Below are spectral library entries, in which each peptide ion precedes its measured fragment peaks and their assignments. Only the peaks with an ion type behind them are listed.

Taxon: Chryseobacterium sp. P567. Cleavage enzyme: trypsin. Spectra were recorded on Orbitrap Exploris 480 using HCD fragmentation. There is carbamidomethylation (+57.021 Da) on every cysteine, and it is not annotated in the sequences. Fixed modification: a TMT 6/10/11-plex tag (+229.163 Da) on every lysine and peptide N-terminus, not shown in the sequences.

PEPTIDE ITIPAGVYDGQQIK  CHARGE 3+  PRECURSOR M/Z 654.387
'136.076': 74 "imm. Y"
'169.097': 4 "int(PA)"
'173.055': 5 "int(DG)"
'186.087': 8 "int(GQ)"
'226.119': 13 "int(PAG)"
'230.170': 18 "intact tag"
'251.102': 4 "int(YD-CO)"
'279.097': 13 "int(YD)"
'301.115': 5 "int(DGQ)"
'314.146': 3 "int(GQQ)"
'315.260': 5 "a_1"
'325.187': 4 "int(PAGV)"
'336.118': 4 "int(YDG)"
'343.254': 11 "b_1"
'376.276': 100 "y_1"
'426.291': 4 "b_2-H2O"
'429.173': 3 "int(DGQQ)"
'444.302': 32 "b_2"
'464.177': 3 "int(YDGQ)"
'489.360': 70 "y_2"
'529.391': 10 "a_3"
'539.375': 10 "b_3-H2O"
'557.386': 87 "b_3"
'599.407': 3 "y_3-H2O"
'600.392': 15 "y_3-NH3"
'603.278': 4 "int(PAGVYD)"
'617.418': 38 "y_3"
'697.480': 2 "a_5"
'725.476': 17 "b_5"
'728.451': 5 "y_4-NH3"
'745.477': 6 "y_4"
'754.504': 2 "a_6"
'782.496': 90 "b_6"
'785.471': 7 "y_5-NH3"
'802.497': 17 "y_5"
'853.569': 10 "a_7"
'881.564': 49 "b_7"
'900.500': 6 "y_6-NH3"
'917.523': 15 "y_6"
'1044.626': 6 "b_8"
'1080.588': 8 "y_7"
'1159.653': 5 "b_9"
'1216.677': 4 "b_10"
Assignment confidence: 99%